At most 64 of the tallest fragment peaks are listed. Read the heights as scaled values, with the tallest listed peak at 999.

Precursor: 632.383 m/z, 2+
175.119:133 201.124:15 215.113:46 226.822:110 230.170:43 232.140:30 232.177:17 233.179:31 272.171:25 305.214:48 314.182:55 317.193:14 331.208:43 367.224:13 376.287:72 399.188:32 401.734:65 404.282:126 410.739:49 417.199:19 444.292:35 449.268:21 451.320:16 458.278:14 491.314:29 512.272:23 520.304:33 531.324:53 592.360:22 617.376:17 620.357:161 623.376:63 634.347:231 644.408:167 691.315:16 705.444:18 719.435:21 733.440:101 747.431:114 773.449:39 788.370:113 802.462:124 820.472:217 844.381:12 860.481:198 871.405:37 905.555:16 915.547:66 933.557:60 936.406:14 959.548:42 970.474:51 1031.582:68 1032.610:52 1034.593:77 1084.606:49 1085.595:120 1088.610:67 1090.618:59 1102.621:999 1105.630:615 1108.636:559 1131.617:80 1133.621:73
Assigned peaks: y1+ +R = 175.119, y2+ +G = 232.140, y3+ +V = 331.208, y4+ +I = 444.292, y5+ +S = 531.324, y6+ +I = 644.408, y7+ +E = 773.449, y8+ +S = 860.481, b1+ +[+304.2071]-V = 404.282, b2+ +S = 491.314, b3+ +E = 620.357, b4+ +I = 733.440, b5+ +S = 820.472, b6+ +I = 933.557, y2-NH3+ = 215.113, y3-NH3+ = 314.182, b5-H2O+ = 802.462, b6-H2O+ = 915.547, a1+ = 376.287, a3+ = 592.360, a4+ = 705.444, a6+ = 905.555, precursor-H2O++ = 623.376, int(SEIS) = 417.199, intact tag = 305.214
Call: [+304.2071]-VSEISIVGR 99%
Modifications: a TMTpro tag on the N-terminus; Formula: C49[13C]7H99N13[15N]2O17; Calculated monoisotopic mass: 1262.7519 Da; Explained intensity: 33%; Observed mass: 1262.751 Da
Likely also present: [+304.2071]-GSANILVM[+15.9949]PNMEAAR, charge 3, m/z 632.00; its peaks: y3+ = 317.193, b2+ = 449.268, b3+ = 520.304, b4+ = 634.347, y6+ = 691.315, b5+ = 747.431, y7+ = 788.370

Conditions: The protein sample was treated with trypsin for digestion. The measurements were made on Orbitrap Fusion Lumos.